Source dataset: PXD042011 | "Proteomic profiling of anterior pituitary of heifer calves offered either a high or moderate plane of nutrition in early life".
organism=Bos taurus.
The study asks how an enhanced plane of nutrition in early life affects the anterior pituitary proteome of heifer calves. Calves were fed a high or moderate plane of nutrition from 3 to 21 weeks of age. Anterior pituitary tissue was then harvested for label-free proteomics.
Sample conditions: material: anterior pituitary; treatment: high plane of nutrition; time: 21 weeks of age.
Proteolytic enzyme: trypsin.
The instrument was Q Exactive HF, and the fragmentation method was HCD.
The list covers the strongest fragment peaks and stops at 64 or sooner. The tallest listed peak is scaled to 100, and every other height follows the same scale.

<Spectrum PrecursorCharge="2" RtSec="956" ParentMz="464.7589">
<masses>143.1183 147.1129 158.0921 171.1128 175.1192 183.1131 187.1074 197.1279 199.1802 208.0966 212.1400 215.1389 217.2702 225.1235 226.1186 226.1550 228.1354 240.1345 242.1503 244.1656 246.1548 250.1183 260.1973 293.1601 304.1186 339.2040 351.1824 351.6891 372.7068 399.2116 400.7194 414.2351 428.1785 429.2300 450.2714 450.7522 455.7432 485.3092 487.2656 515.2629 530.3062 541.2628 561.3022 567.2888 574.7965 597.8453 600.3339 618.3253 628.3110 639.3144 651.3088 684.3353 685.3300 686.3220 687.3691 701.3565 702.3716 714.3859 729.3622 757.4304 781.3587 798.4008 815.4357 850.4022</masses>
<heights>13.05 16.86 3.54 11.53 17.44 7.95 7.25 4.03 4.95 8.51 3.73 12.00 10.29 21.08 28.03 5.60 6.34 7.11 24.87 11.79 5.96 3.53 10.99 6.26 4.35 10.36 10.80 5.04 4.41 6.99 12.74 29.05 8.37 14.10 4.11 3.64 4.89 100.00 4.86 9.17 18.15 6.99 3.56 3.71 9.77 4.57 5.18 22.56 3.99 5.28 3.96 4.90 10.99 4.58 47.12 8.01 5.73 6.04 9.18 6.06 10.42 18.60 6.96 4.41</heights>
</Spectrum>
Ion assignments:
- 147.1129: y_1
- 260.1973: y_2
- 485.3092: y_4
- 600.3339: y_5
- 687.3691: y_6
- 242.1503: b_2
- 541.2628: b_5
- 798.4008: y_7-NH3
- 399.2116: y_7-H2O(2+)
- 225.1235: b_2-NH3
- 651.3088: b_6-H2O
- 339.2040: int. PQL
- 428.1785: int. QSDP
Plausible peptides:
1. LQSDPQLK, 99%
Modifications: none; Chemical formula: C40H69N11O14; Matched intensity: 39%; Cleavages seen: 6 of 7; From protein: N-acyl-aliphatic-L-amino acid amidohydrolase (ACY1, F1MR63); Protein positions: 254-261; Measured neutral mass: 927.503 Da; Order not fixed by the main ion series: L1-Q2